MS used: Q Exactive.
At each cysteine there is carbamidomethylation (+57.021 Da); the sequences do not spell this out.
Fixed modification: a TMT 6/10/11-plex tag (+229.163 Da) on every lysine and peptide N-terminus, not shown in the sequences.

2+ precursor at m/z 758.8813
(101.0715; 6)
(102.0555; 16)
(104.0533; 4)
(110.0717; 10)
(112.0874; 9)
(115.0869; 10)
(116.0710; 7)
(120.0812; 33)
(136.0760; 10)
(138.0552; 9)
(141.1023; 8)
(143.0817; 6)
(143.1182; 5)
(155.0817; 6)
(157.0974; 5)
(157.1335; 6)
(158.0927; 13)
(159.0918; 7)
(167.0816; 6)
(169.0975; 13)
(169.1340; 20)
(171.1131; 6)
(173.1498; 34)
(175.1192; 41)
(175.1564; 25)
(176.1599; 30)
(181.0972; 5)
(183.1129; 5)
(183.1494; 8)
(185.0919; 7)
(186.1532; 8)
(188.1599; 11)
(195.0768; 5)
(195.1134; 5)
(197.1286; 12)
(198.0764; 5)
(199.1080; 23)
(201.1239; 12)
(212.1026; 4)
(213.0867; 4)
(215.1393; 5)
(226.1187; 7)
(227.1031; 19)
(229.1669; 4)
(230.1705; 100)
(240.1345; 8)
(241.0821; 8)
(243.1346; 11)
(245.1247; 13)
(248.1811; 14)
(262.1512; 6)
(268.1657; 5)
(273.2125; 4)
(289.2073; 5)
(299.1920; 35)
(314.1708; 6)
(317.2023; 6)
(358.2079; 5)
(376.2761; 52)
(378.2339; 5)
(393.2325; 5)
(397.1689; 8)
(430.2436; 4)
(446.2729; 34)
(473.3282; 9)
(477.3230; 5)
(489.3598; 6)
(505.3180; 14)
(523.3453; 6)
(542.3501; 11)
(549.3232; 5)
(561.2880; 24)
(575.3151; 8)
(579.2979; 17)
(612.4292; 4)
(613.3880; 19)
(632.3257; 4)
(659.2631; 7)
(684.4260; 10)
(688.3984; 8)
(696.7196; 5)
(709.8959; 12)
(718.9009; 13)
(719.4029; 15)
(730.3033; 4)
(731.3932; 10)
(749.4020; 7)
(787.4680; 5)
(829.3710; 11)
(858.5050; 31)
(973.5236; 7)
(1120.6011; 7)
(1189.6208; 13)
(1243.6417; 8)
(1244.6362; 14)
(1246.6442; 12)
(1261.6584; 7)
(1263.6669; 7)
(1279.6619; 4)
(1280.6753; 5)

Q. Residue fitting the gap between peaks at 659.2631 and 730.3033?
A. Gap of 71.0402 observed, consistent with residue mass 71.0371 for alanine (A).

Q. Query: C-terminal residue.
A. R, arginine.

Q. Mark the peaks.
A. 175.1192 (y1+) | 262.1512 (y2+) | 446.2729 (y4+) | 575.3151 (y5+) | 688.3984 (y6+) | 787.4680 (y7+) | 858.5050 (y8+) | 973.5236 (y9+) | 1120.6011 (y10+) | 397.1689 (b1+) | 659.2631 (b3+) | 730.3033 (b4+) | 829.3710 (b5+) | 158.0927 (y1-NH3+) | 245.1247 (y2-NH3+) | 358.2079 (y3-NH3+) | 561.2880 (b3-H3PO4+) | 632.3257 (b4-H3PO4+) | 731.3932 (b5-H3PO4+) | 709.8959 (precursor-H3PO4++) | 314.1708 (internal-LEA) | 102.0555 (imm(E)) | 112.0874 (imm(R-NH3)) | 120.0812 (imm(F)) | 230.1705 (whole tag)

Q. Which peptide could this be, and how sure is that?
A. S(ph)FDAVLEALSR - high

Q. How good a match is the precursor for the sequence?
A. The error is -3.7 ppm, given a calculated m/z of 758.8841.